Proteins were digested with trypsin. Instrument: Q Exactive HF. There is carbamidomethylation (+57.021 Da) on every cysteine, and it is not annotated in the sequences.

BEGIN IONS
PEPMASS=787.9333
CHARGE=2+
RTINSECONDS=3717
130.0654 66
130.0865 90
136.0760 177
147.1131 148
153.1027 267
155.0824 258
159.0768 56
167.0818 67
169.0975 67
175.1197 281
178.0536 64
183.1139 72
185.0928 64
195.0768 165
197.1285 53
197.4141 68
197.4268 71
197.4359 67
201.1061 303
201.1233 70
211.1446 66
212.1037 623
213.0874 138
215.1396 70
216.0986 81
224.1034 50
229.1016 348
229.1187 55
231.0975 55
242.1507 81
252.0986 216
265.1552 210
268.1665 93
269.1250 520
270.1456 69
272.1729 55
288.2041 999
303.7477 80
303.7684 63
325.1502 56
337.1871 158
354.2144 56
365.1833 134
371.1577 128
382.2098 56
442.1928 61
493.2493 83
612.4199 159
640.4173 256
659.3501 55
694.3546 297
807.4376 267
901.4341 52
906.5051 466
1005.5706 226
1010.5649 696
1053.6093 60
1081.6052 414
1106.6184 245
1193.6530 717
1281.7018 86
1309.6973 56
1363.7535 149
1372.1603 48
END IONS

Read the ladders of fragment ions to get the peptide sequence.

Given a precursor m/z of 787.9333 and a charge of 2+, the neutral mass equals 1573.852 Da.

Here is the y series, read from the C-terminus and starting from water plus a proton (19.018):
y1 175.1197: +156.1019 = R
y2 288.2041: +113.0844 = L/I
y? 694.3546: +406.1505 = an unresolved gap
y? 807.4376: +113.0830 = L/I
y? 906.5051: +99.0675 = V
y? 1005.5706: +99.0655 = V
y? 1106.6184: +101.0478 = T
y? 1193.6530: +87.0346 = S
y? 1363.7535: +170.1005 = a gap that fits A + V, or G + L/I (order open)
Subtract the last y ion from the whole peptide (MH+): 211.11 = a gap that fits N + P (order open)

Here is the b series, read from the N-terminus and starting from a proton (1.007):
b2 212.1037: +211.0964 = a gap that fits N + P (order open)
b3 269.1250: +57.0213 = G
b4 382.2098: +113.0848 = L/I

So far the sequence reads <211.0964>GLSTVVL<406.1505>LR, with masses in place of the unread parts. Mass does not tell L from I, so L stands for either.

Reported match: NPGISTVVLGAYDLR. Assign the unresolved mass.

211.0964: NP, 211.096 by calculation
406.1505: GAYD, 406.149 by calculation
Its calculated mass is 1573.846 Da, and the precursor gives 1573.852.

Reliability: 99%
Ions assigned:
y1 175.1197
y2 288.2041
y6 694.3546
y7 807.4376
y8 906.5051
y9 1005.5706
y10 1106.6184
y11 1193.6530
y13 1363.7535
b2 212.1037
b3 269.1250
b4 382.2098
b2-NH3 195.0768
b3-NH3 252.0986
b4-NH3 365.1833
a4 354.2144
PG internal 155.0824
IS-H2O internal 183.1139
IS internal 201.1233
DL internal 229.1187
LGA internal 242.1507
PGI internal 268.1665
imm(Y) 136.0760